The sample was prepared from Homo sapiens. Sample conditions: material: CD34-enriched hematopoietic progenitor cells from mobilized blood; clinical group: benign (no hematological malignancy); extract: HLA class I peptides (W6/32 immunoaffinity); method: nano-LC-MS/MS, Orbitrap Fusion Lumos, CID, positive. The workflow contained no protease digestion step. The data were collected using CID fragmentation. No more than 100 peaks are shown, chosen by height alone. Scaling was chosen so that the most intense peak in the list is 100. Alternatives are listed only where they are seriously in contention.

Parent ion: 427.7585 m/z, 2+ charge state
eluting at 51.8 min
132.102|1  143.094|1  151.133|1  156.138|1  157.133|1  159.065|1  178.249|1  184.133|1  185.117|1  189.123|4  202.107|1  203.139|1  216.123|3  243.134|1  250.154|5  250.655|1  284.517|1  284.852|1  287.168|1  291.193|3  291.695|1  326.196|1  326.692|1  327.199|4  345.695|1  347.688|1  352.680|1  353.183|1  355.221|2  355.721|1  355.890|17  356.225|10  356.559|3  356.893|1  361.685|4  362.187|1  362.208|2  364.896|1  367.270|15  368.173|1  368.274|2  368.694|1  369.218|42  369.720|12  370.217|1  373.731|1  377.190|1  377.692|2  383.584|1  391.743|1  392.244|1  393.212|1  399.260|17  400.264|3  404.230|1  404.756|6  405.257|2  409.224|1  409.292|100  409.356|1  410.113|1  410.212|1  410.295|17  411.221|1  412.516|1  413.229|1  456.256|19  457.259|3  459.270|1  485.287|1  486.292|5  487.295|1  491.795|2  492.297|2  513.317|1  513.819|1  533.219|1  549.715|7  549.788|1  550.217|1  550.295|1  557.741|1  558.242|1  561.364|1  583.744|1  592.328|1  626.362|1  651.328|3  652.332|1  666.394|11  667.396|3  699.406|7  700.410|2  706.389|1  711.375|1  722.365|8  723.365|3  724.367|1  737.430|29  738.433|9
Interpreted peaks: 189.123: y2+ +AV; 399.260: y4+ +PL; 456.256: b4+; 666.394: b6+ +PL; 737.430: b7+ +A; 369.218: b7++; 369.720: b7++ M+1; 400.264: y4+ M+1; 457.259: b4+ M+1; 667.396: b6+ M+1; 738.433: b7+ M+1
Possible identities:
1. DRALPLAV [40%]
2. GERLPLAV [25%]
3. ADRIPIAV [20%]
Different peptides fit this precursor.
Observed mass: 853.502 Da